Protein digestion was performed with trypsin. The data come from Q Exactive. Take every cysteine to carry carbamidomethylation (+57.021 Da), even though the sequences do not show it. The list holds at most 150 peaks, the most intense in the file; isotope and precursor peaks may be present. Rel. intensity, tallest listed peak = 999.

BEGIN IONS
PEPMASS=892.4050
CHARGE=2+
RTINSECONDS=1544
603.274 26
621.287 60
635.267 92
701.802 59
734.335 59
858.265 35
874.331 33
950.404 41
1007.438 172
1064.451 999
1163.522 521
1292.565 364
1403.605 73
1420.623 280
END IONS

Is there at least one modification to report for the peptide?
No modifications to list.

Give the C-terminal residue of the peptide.
Arginine [R].

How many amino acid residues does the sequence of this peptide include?
Number of residues: 16.

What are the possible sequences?
SYIQEVGGSEVSDEER, 0.99

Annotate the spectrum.
1064.451	y10
1163.522	y11
1292.565	y12
1420.623	y13
1007.438	y9
635.267	y5
1403.605	y13-NH3
621.287	b5
734.335	y6
701.802	y13-H2O^2
950.404	y8
603.274	b5-H2O

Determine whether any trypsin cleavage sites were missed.
The peptide contains none.

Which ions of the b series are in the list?
b5.

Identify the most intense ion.
The signal at m/z 1064.451 corresponds to y10, namely the last 10 residues (GGSEVSDEER), charge 1+.